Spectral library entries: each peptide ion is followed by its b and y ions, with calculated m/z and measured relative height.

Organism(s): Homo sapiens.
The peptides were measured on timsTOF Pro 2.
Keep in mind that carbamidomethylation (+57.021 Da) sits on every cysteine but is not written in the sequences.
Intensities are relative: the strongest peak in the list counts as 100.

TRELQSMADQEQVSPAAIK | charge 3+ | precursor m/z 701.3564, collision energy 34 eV
331.234 51 y3
423.711 83 b7^2
499.324 59 y5
500.283 100 b4
516.743 13 b9^2
586.356 92 y6
628.341 66 b5
645.293 51 b11^2
685.424 78 y7
715.373 85 b6
813.483 72 y8
846.414 76 b7
917.451 69 b8
942.525 63 y9
1032.478 38 b9
1289.579 52 b11
1417.638 20 b12

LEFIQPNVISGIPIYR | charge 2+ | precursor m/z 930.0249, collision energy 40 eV
243.134 43 b2
390.202 100 b3
451.266 46 y3
503.286 52 b4
548.319 80 y4
631.345 47 b5
661.403 41 y5
718.425 61 y6
805.457 48 y7
918.541 22 y8
941.509 53 b8
1054.593 28 b9
1131.652 36 y10
1228.705 94 y11
1356.763 27 y12
1469.848 29 y13

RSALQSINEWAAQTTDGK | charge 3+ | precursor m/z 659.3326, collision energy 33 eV
315.178 53 b3
428.262 49 b4
435.743 85 b8^2
489.238 70 y9^2
500.265 94 b9^2
521.257 47 y5
556.320 65 b5
628.823 67 b11^2
643.352 66 b6
649.315 48 y6
710.839 31 y13^2
720.352 96 y7
756.436 59 b7
791.389 45 y8
870.479 19 b8
977.469 68 y9
999.522 100 b9
1106.511 25 y10
1185.601 58 b10
1220.554 49 y11

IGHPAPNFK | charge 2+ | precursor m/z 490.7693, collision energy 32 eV
294.181 17 y2
308.172 32 b3
405.224 8 b4
408.224 8 y3
476.262 18 b5
505.277 100 y4
573.314 2 b6
576.314 17 y5
673.367 42 y6
687.357 13 b7
810.426 2 y7
834.426 5 b8
867.447 3 y8